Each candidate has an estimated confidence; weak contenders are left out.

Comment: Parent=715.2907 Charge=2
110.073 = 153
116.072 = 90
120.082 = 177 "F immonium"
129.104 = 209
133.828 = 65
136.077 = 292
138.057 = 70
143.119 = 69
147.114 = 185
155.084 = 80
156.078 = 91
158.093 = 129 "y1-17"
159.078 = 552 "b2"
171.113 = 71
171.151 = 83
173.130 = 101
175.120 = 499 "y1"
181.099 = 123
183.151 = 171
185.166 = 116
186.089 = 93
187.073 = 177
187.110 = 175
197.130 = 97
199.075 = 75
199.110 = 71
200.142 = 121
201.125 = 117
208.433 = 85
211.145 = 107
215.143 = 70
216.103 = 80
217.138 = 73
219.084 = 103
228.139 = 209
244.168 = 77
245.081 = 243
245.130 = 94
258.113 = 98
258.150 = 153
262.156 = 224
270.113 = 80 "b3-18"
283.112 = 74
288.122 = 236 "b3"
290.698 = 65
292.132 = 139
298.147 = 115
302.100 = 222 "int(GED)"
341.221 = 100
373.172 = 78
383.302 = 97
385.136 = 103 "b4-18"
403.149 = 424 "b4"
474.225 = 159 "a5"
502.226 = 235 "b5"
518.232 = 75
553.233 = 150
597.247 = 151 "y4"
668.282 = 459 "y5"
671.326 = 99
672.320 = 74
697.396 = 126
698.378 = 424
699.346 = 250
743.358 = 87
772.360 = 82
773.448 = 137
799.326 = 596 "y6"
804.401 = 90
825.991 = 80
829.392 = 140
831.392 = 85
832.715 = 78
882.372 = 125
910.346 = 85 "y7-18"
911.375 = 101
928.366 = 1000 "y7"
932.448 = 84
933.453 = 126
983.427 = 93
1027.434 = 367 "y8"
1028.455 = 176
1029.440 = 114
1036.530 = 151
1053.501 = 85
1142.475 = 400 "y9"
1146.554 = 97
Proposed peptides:
1) TGEDVEMAC[Carbamidomethyl]S[Formyl]FR: 90%
Calculated mass: 1428.5650 Da
Error: +1.3 ppm
Intensity explained: 41%
Backbone bonds with an ion: 8 of 11
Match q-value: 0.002
From protein: V-set and transmembrane domain-containing protein 2-like protein (VSTM2L, Q96N03)
Observed mass: 1428.567 Da

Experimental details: Taxon: Homo sapiens. Recorded for this sample: strain: LNCaP; material: cells; health: prostate cancer; genotype: overexpression of Flag-VDAC1; treatment: anti-Flag pull-down of VDAC1; extract: anti-Flag immunoprecipitate, gel bands. Proteolytic enzyme: trypsin. Instrument and fragmentation method: Q Exactive HF, HCD.